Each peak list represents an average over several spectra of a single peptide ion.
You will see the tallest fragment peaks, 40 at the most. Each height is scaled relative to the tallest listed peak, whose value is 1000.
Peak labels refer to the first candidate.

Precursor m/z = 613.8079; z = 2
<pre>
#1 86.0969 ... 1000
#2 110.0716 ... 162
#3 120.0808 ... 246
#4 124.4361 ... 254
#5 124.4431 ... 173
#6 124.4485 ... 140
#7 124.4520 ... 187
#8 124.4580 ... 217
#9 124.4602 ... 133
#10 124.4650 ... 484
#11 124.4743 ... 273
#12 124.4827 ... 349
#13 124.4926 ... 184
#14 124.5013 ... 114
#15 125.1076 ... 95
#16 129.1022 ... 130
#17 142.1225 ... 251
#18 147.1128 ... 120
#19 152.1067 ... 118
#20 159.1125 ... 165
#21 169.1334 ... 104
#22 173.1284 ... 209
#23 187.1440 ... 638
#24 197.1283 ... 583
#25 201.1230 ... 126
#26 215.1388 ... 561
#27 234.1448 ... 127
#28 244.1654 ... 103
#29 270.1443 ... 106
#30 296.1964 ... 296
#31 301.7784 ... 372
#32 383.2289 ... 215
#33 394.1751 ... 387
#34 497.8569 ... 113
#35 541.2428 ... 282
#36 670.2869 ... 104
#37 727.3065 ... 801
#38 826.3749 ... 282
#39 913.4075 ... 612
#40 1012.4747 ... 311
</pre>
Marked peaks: 147.1128 -> y1 +K | 234.1448 -> y2 +S | 394.1751 -> y3 +C[Carbamidomethyl] | 541.2428 -> y4 +F | 670.2869 -> y5 +E | 727.3065 -> y6 +G | 826.3749 -> y7 +V | 913.4075 -> y8 +S | 1012.4747 -> y9 +V | 215.1388 -> b2 +LT | 129.1022 -> y1-H2O | 197.1283 -> b2-H2O | 296.1964 -> b3-H2O | 383.2289 -> b4-H2O | 187.1440 -> a2 | 173.1284 -> int. TV-CO | 201.1230 -> int. TV | 86.0969 -> imm. L/I | 120.0808 -> imm. F
Ranking:
1) LTVSVGEFC[Carbamidomethyl]SK - 0.99
Modifications: carbamidomethylation on C9
Elemental formula: C53H87N13O18S
Share of listed intensity explained: 63%
From protein: Mating pair stabilization protein TraN (traN, P24082)
Location: 493-503

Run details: Organism: Escherichia coli. Spectra were acquired by HCD fragmentation.